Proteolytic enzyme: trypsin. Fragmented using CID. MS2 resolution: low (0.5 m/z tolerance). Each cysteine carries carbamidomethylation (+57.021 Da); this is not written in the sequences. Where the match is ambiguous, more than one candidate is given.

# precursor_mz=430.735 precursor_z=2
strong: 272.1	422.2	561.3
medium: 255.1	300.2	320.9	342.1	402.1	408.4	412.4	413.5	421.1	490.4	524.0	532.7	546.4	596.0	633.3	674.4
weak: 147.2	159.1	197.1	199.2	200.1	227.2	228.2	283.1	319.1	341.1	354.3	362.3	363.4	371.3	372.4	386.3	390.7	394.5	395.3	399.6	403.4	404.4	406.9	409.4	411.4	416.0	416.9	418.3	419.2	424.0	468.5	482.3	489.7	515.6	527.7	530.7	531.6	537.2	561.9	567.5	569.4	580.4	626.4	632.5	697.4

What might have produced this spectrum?
WLASQGAK [0.99]

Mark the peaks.
147.2 y1, 490.4 y5, 561.3 y6, 674.4 y7, 300.2 b2, 371.3 b3, 200.1 y2-H2O, 697.4 b7-NH3, 272.1 a2, 422.2 p-H2O++

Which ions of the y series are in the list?
y1, y5, y6 and y7.

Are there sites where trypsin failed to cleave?
None present.

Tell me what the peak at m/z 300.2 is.
The peak at m/z 300.2 is assigned to b2, which represents the first 2 residues (WL), charge 1+.